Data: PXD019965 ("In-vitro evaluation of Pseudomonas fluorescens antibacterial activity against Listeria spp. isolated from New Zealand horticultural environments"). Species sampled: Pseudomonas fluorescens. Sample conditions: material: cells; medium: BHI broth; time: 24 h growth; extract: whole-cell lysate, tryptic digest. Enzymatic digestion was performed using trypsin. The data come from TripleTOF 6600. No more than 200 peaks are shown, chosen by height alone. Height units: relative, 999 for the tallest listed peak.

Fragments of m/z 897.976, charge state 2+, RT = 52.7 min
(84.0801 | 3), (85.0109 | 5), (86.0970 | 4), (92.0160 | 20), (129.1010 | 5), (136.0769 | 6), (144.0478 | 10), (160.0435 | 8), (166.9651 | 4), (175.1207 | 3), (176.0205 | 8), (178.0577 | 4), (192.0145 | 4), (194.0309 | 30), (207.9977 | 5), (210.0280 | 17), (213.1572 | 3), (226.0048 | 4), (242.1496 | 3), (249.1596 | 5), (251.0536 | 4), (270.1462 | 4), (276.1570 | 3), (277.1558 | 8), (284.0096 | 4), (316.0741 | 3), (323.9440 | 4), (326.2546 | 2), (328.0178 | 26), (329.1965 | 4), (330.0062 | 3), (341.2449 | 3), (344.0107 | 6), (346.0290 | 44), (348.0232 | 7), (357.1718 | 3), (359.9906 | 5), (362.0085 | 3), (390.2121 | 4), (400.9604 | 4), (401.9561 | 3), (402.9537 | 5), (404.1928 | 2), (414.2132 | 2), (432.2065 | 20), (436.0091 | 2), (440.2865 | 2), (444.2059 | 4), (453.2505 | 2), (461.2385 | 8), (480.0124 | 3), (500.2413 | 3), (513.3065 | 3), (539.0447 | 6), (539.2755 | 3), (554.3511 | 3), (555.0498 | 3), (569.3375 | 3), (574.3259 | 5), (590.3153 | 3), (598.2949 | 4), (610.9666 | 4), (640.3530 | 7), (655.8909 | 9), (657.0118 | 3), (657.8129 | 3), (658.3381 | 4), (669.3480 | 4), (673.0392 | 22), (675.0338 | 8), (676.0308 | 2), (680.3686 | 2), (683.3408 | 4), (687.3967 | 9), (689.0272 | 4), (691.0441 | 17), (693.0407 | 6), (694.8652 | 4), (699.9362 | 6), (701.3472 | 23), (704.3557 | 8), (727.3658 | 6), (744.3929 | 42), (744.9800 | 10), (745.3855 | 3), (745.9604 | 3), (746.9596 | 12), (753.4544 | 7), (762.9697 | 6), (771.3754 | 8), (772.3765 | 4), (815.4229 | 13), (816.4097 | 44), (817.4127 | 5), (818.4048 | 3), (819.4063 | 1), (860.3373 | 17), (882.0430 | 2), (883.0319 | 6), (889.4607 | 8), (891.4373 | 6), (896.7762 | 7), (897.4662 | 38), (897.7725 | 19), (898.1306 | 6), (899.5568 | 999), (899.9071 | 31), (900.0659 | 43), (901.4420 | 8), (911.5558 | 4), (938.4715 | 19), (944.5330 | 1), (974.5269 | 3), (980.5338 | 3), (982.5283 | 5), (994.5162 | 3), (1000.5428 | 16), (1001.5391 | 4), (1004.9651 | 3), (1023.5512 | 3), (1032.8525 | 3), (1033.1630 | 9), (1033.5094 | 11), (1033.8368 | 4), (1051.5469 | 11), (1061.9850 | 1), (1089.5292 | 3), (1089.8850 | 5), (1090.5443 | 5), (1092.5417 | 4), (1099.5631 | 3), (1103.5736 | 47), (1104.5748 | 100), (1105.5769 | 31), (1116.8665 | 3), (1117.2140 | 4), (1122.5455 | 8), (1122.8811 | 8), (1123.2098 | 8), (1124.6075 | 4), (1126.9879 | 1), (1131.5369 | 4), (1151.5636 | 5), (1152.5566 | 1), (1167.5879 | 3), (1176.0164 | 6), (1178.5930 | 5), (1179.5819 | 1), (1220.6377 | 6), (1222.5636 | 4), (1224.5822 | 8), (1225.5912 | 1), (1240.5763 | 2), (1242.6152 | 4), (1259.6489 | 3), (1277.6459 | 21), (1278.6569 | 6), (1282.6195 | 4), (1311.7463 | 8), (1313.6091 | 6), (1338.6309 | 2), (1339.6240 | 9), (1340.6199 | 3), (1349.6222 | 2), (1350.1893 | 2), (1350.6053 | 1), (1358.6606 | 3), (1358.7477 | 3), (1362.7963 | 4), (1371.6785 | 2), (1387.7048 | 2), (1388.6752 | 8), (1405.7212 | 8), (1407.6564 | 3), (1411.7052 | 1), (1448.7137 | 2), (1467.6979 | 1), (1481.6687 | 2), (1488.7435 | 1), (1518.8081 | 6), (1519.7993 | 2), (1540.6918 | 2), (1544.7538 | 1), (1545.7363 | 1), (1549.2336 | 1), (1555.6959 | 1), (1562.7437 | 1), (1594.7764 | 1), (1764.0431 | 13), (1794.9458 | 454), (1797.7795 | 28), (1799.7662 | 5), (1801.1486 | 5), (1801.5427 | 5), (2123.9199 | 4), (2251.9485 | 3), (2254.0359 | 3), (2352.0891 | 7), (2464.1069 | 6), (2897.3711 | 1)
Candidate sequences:
1. LYLQGGYGKAPGTVNEK	highly likely, 90%
Mods: none
Formula: C81H127N21O25
Intensity explained: 24%
Bond coverage: 9 of 16
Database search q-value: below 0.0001
Order taken from the database: L1-Y2, L3-Q4, G6-Y7, G8-K9, P11-G12, T13-V14, E16-K17
Peak labels: 1794.95: prec; 816.41: b16-NH3²⁺; 744.39: y7; 1277.65: y13; 1000.54: y10; 815.42: y8; 1051.55: b10; 277.16: b2; 1405.72: b14; 889.46: prec-NH3²⁺; 1388.68: y14-NH3; 1220.64: y12; 1278.66: y13 isotope; 727.37: y7-NH3; 136.08: imm Y; 1518.81: y15; 129.10: y1-H2O; 249.16: a2; 982.53: y10-H2O; 86.10: imm L/I; 694.87: b14-NH3²⁺; 1001.54: y10 isotope; 980.53: b9; 1259.65: y13-H2O; 590.32: y5; 276.16: y2; 84.08: imm K-NH3; 1519.80: y15 isotope; 1387.70: y14-H2O